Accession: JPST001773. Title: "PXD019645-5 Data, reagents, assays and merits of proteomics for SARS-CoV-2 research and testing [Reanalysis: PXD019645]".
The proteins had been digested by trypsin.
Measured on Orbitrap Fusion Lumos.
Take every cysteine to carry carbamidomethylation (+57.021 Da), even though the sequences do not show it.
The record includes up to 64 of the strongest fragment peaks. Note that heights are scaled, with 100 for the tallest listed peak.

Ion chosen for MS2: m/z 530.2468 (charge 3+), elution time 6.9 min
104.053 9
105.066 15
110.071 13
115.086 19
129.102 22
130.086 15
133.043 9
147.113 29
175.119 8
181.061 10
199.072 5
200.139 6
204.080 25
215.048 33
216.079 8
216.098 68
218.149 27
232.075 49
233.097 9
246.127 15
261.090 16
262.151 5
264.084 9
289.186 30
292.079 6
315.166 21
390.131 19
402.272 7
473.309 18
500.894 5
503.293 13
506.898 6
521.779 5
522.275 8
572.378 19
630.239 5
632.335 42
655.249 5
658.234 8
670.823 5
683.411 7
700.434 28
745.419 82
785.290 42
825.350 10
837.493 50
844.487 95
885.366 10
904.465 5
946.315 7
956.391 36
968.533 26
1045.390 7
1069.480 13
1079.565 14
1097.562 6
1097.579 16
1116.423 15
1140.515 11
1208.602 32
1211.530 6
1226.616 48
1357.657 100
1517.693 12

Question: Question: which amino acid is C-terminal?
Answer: K (lysine).

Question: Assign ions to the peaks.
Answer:
147.113	y1 +K
218.149	y2 +A
289.186	y3 +A
402.272	y4 +I
473.309	y5 +A
572.378	y6 +V
700.434	y7 +Q
837.493	y8 +H
968.533	y9 +M
1097.579	y10 +E
1226.616	y11 +E
1357.657	y12 +M
1517.693	y13 +C
232.075	b2 +AC
1116.423	b9
129.102	y1-18
130.086	y1-17
200.139	y2-18
683.411	y7-17
1079.565	y10-18
1208.602	y11-18
670.823	y12-17^2+
204.080	a2
233.097	int ME-28
261.090	int ME
264.084	int CM-28
292.079	int CM
390.131	int MEE
104.053	immonium M
110.071	immonium H
133.043	immonium C(cam)

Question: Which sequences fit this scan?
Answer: ACMEEMHQVAIAAK
Match confidence: firm

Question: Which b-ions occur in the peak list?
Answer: b2 and b9.

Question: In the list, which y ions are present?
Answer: y1, y2, y3, y4, y5, y6, y7, y8, y9, y10, y11, y12 and y13.

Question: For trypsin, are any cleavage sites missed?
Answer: No site was missed.